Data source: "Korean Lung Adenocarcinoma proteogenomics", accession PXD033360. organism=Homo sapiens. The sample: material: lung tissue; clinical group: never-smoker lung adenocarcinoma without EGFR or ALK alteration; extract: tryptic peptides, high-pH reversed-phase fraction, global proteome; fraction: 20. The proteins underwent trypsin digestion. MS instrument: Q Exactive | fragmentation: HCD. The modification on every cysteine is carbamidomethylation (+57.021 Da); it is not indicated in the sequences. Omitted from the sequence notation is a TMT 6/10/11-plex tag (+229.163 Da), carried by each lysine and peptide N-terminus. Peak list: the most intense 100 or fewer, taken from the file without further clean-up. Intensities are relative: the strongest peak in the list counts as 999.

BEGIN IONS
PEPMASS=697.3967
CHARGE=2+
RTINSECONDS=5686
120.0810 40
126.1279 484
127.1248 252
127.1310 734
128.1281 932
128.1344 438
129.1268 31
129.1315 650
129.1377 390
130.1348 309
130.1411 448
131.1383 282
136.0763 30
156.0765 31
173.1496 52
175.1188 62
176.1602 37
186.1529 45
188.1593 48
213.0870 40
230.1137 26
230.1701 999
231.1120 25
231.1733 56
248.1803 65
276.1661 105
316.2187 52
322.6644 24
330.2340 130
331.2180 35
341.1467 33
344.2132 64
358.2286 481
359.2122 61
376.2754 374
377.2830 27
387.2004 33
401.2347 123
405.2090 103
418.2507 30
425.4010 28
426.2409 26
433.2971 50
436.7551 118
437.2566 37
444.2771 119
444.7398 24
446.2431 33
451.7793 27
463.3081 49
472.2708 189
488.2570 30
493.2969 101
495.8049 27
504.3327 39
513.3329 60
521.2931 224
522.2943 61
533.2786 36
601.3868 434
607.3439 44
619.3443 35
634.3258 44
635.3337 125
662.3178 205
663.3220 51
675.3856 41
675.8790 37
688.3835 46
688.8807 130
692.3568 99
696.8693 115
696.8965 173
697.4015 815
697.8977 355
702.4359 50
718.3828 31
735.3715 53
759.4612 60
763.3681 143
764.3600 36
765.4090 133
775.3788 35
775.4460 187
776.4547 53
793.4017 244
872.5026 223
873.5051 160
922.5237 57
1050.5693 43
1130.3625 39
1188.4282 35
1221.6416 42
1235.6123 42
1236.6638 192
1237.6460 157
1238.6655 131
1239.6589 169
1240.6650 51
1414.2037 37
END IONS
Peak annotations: 230.1701: cleaved tag, 128.1281: reporter, 127.1310: reporter, 129.1315: reporter, 126.1279: reporter, 130.1411: reporter, 128.1344: reporter, 601.3868: y3, 129.1377: reporter, 376.2754: y1, 130.1348: reporter, 131.1383: reporter, 127.1248: reporter, 793.4017: b6, 472.2708: b3, 765.4090: a6, 688.8807: precursor-NH3 2+, 635.3337: b4, 401.2347: b2, 444.2771: a3, 692.3568: b5, 344.2132: b1, 759.4612: y5, 922.5237: y6, 231.1733: cleaved tag M+1, 316.2187: a1, 702.4359: y4, 688.3835: precursor-H2O 2+, 607.3439: a4, 1050.5693: y8, 504.3327: y2, 129.1268: reporter, 136.0763: immonium Y
Peptide: NGAYGTPQK
Confidence in the match: 0.99
Mods: only the fixed ones; Formula: C56[13C]8H102N14[15N]2O18; Calculated monoisotopic mass: 1392.7767 Da; Explained intensity: 58%; From protein: Isoform 3 of Choline transporter-like protein 2 (SLC44A2, Q8IWA5-3); Location: 7-15; Taxon: Homo sapiens; Precursor neutral mass: 1392.779 Da; Residues whose order the peaks leave open: none